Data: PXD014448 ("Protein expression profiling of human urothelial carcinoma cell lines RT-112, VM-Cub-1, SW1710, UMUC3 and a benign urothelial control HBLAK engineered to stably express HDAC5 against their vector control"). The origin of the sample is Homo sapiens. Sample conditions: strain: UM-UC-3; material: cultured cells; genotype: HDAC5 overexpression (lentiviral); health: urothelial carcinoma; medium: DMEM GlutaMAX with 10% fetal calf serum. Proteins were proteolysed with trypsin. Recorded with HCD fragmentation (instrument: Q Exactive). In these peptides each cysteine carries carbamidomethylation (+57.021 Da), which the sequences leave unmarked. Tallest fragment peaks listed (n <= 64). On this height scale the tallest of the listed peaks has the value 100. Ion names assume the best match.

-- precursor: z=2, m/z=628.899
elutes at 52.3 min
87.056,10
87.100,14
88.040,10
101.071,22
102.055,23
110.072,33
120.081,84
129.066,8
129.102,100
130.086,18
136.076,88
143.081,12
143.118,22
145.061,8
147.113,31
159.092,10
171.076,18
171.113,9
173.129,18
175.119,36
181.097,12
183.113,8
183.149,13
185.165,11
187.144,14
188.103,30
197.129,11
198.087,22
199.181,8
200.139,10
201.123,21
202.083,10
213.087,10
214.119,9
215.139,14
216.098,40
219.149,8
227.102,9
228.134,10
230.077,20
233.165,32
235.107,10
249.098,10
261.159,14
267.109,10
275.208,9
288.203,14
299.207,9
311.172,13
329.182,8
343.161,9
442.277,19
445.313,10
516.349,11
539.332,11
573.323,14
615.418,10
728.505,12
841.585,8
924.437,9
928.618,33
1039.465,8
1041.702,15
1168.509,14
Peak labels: 147.113 (y_1 +K), 275.208 (y_2 +K), 445.313 (y_4 +GL), 516.349 (y_5 +A), 615.418 (y_6 +V), 728.505 (y_7 +L), 841.585 (y_8 +L), 928.618 (y_9 +S), 1041.702 (y_10 +I), 216.098 (b_2 +NT), 329.182 (b_3 +I), 129.102 (y_1-H2O), 130.086 (y_1-NH3), 198.087 (b_2-H2O), 311.172 (b_3-H2O), 87.056 (a_1), 188.103 (a_2), 228.134 (internal VAG), 299.207 (internal GLK)
Leading candidate: NTISLLVAGLKK 0.99
PTMs: none | Molecular formula: C57H105N15O16 | Calculated monoisotopic mass: 1255.7864 Da | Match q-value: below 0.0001 | Taxon: Homo sapiens | Observed mass: 1255.783 Da